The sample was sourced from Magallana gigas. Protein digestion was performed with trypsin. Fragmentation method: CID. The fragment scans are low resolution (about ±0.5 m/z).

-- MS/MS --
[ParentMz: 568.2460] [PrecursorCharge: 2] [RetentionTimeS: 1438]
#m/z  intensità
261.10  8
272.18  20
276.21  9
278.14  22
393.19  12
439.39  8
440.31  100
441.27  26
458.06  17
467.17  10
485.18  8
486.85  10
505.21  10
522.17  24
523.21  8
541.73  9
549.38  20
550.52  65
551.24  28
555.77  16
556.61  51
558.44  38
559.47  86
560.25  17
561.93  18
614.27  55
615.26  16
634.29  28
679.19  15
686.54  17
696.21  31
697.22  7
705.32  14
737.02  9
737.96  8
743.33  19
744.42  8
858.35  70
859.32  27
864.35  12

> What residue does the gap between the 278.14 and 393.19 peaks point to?
The separation is 115.05, consistent with aspartate (D) at residue mass 115.03.

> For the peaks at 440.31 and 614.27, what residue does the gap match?
Observed 173.96, residue mass 174.05, matched to cysteine (C) with propionamide.

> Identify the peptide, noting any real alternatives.
1. YNDEC(pam)PAPR | 90%

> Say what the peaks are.
b2-NH3 = 261.10, y2 = 272.18, b2 = 278.14, b3 = 393.19, y4 = 440.31, y4+i = 441.27, y8²⁺ = 486.85, b4-NH3 = 505.21, b4 = 522.17, b4+i = 523.21, precursor-H2O²⁺ = 559.47, y5 = 614.27, y5+i = 615.26, b5-NH3 = 679.19, b5 = 696.21, b5+i = 697.22, y6 = 743.33, y6+i = 744.42, y7 = 858.35, y7+i = 859.32, b7 = 864.35

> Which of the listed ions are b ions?
b2, b3, b4, b5 and b7.

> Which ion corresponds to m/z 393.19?
m/z 393.19 is identified as b3, representing the first 3 residues (YND), charge 1+.

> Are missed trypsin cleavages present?
There are none.